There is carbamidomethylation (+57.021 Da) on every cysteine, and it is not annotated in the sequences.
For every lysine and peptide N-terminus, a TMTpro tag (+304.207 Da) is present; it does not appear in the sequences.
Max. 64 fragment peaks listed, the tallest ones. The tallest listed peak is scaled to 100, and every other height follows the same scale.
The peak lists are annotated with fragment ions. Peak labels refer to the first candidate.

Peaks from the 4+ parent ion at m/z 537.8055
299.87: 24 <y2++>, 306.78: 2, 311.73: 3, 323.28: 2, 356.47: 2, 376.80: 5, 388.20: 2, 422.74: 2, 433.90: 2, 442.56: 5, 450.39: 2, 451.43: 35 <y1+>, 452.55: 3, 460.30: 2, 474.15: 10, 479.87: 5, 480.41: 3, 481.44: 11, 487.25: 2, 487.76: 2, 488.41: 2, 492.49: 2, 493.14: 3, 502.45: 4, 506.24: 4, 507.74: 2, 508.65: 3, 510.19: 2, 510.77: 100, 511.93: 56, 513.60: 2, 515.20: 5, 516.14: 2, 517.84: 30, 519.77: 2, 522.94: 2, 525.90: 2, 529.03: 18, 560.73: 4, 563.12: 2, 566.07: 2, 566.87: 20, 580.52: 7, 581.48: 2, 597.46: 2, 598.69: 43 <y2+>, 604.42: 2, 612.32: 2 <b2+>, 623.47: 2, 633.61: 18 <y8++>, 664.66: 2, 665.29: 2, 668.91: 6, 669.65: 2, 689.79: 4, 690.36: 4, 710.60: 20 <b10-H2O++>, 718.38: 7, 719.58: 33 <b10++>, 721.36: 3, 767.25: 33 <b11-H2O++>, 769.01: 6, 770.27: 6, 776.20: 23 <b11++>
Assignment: FCTGLT(-18.01)QIETLFK - 0.50; alternatively FCTGLTQIE(-18.01)TLFK - 0.25; alternatively FCTGLTQIET(-18.01)LFK - 0.05; alternatively FCT(-18.01)GLTQIETLFK - 0.05
Source protein: Creatine kinase B-type (Ckb, Q04447) | Position in protein: 253-265 | Neutral mass: 2147.193 Da

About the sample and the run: The sample derives from Mus musculus. Sample conditions: material: retina; mixed conditions: nine mouse strains at 4, 12 and 18 months, both sexes, plus pooled carrier channel. Protease for the digest: trypsin. Data were collected with CID fragmentation on Orbitrap Eclipse. The fragment scans are low resolution (about ±0.5 m/z).